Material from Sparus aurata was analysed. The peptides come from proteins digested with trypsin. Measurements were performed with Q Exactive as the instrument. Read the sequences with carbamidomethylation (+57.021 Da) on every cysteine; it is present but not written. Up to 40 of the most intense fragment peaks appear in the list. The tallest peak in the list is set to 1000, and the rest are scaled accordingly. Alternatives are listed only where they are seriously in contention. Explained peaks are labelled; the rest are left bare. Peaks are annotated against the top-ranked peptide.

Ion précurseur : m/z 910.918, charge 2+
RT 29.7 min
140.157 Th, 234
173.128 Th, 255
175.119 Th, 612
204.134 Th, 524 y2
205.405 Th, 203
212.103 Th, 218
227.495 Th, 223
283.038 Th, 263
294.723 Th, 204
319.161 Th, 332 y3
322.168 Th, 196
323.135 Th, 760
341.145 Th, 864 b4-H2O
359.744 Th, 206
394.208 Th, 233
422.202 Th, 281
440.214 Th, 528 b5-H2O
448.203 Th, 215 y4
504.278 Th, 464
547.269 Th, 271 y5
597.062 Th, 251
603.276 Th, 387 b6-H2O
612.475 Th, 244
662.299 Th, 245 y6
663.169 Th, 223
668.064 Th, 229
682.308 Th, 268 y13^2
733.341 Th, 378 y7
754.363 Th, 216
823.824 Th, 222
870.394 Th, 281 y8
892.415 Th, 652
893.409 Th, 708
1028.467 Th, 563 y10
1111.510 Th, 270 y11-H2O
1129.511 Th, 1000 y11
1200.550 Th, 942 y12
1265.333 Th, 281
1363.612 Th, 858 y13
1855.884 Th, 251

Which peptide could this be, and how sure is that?
EGATVYATGTHADVEDGK
Assignment confidence: firm, 99%